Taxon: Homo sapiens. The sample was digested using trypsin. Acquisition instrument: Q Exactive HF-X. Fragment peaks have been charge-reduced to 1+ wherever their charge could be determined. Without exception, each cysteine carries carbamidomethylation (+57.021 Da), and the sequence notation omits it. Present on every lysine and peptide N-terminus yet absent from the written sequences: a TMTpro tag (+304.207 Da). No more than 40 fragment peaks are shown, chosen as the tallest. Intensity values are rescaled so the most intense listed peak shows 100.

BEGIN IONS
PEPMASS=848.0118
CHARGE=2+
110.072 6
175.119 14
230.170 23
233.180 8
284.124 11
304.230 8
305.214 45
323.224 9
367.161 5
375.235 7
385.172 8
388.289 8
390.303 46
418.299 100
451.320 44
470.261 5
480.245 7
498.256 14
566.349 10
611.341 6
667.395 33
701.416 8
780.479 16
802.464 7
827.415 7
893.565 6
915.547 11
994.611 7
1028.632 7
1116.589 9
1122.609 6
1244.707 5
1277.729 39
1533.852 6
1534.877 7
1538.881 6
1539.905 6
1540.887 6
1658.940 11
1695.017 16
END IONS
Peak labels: y1+ at 451.320 | y2+ at 566.349 | y3+ at 667.395 | y4+ at 780.479 | y5+ at 893.565 | y6+ at 994.611 | y9+ at 1277.729 | b1+ at 418.299 | b4+ at 701.416 | b5+ at 802.464 | b6+ at 915.547 | b7+ at 1028.632 | b9+ at 1244.707 | a1+ at 390.303 | precursor+ at 1695.017 | int PGE at 284.124 | int PGET at 385.172 | int PGETL at 498.256 | int PGETLI at 611.341 | intact tag at 305.214
Likeliest peptide: LPGETLITDK
Reliability: very high
Mods: only the fixed ones; Calculated monoisotopic mass: 1694.0111 Da; Precursor error: -1.2 ppm; Matched intensity: 73%; Cleavages seen: 7 of 9; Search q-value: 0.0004; Organism: Homo sapiens; Neutral mass: 1694.009 Da